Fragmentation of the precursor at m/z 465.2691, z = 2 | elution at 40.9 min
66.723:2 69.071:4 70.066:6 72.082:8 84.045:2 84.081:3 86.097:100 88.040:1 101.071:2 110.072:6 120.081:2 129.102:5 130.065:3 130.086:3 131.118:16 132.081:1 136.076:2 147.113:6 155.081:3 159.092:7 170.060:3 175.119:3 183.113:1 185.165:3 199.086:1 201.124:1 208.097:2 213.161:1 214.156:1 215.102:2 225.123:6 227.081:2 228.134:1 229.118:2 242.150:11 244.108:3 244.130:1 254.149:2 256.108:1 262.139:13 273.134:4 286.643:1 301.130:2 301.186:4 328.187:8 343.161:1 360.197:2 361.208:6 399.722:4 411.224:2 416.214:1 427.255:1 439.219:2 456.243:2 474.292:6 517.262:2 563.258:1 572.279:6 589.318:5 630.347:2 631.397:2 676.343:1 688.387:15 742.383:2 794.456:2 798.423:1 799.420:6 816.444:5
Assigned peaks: {"147.11": "y1", "262.14": "y2", "361.21": "y3", "474.29": "y4", "589.32": "y5", "688.39": "y6", "816.44": "y7", "242.15": "b2", "456.24": "b4", "129.10": "y1-H2O", "130.09": "y1-NH3", "244.13": "y2-H2O", "799.42": "y7-NH3", "399.72": "y7-H2O^2", "225.12": "b2-NH3", "439.22": "b4-NH3", "214.16": "a2", "185.17": "int(LV-CO)", "201.12": "int(DL-CO)", "213.16": "int(LV)", "215.10": "int(VD)", "228.13": "int(QV)", "229.12": "int(DL)", "328.19": "int(VDL)", "343.16": "int(QVD)", "427.26": "int(VDLV)", "72.08": "Imm-V", "84.05": "Imm-Q-NH3", "84.08": "Imm-K-NH3", "86.10": "Imm-L/I", "88.04": "Imm-D", "101.07": "Imm-Q"}
Best candidate: IQVDLVDK
Chance of being right: 99%
Elemental formula: C41H72N10O14
Calculated mass: 928.5229 Da
Explained intensity: 69%
Bonds covered: 7 of 7
Protein's organism: Myxococcus xanthus
Neutral mass: 928.524 Da
Order not fixed by the main ion series: none

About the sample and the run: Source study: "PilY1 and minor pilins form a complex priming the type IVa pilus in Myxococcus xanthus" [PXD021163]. The sample was sourced from Myxococcus xanthus DK 1622. Conditions of this sample: strain: DK1622 derivative. For digestion, trypsin was used. Mass spectrometer used: Q Exactive.